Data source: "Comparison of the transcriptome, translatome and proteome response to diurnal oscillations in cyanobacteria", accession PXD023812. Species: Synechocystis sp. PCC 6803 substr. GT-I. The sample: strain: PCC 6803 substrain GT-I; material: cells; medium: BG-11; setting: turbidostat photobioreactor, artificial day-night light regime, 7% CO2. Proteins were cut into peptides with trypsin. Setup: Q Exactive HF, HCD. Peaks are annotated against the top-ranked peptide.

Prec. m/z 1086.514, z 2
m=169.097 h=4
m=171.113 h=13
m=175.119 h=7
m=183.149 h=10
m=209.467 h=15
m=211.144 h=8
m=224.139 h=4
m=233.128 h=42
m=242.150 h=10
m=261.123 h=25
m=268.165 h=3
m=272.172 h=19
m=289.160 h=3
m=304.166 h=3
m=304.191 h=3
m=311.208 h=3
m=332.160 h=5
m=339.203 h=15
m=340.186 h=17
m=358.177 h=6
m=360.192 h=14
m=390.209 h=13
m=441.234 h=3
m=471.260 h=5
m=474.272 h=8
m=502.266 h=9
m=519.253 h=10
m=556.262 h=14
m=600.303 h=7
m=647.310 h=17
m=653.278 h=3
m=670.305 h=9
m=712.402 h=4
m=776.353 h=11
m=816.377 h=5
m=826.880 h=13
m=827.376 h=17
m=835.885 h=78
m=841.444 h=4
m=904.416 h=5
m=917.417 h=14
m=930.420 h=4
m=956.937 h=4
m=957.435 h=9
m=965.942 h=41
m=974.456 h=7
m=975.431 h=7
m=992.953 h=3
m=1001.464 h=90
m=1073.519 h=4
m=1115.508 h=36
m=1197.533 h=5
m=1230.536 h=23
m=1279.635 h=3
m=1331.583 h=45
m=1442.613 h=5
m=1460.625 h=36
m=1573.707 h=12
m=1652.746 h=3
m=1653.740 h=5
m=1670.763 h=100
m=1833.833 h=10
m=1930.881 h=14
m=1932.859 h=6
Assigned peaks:
m/z 175.119: y1 +R
m/z 289.160: y2 +N
m/z 390.209: y3 +T
m/z 519.253: y4 +E
m/z 647.310: y5 +Q
m/z 776.353: y6 +E
m/z 904.416: y7 +Q
m/z 1001.464: y8 +P
m/z 1115.508: y9 +N
m/z 1230.536: y10 +D
m/z 1331.583: y11 +T
m/z 1460.625: y12 +E
m/z 1573.707: y13 +L
m/z 1670.763: y14 +P
m/z 835.885: y14++
m/z 1833.833: y15 +Y
m/z 917.417: y15++
m/z 1930.881: y16 +P
m/z 965.942: y16++
m/z 171.113: b2 +GL
m/z 242.150: b3 +A
m/z 339.203: b4 +P
m/z 502.266: b5 +Y
m/z 712.402: b7 +PL
m/z 841.444: b8 +E
m/z 1442.613: y12-H2O
m/z 1652.746: y14-H2O
m/z 1653.740: y14-NH3
m/z 826.880: y14-H2O++
m/z 827.376: y14-NH3++
m/z 956.937: y16-H2O++
m/z 957.435: y16-NH3++
m/z 992.953: y17-NH3++
m/z 224.139: b3-H2O
m/z 311.208: a4
m/z 474.272: a5
m/z 169.097: AP internal
m/z 183.149: PL-CO internal
m/z 211.144: PL internal
m/z 233.128: PY-CO internal
m/z 261.123: PY internal
m/z 332.160: APY internal
m/z 340.186: PLE internal
m/z 358.177: PYP internal
m/z 441.234: PLET internal
m/z 471.260: PYPL internal
m/z 556.262: PLETD internal
m/z 600.303: PYPLE internal
m/z 670.305: PLETDN internal
Top candidate: GLAPYPLETDNPQEQETNR
Certainty: 0.99
Chemical formula: C92H142N26O35 | Calculated mass: 2171.0131 Da | Explained intensity: 89% | Precursor neutral mass: 2171.013 Da | Stretches of unproven order: G1-L2